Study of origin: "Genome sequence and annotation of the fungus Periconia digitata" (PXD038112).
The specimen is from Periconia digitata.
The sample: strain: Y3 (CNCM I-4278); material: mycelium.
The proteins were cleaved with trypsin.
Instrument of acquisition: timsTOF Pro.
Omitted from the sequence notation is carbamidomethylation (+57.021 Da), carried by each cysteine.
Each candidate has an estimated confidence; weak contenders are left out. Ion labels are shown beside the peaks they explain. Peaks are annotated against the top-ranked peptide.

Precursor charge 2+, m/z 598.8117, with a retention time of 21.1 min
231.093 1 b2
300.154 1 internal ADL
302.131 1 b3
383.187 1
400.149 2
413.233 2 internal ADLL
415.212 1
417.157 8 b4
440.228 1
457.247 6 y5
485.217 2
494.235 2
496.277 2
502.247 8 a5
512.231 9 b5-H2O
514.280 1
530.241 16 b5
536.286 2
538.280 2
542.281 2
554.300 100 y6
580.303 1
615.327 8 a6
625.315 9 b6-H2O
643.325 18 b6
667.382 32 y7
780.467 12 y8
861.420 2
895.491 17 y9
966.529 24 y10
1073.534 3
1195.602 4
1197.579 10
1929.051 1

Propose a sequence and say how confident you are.
#1 TEADLLPPGGAR [99%]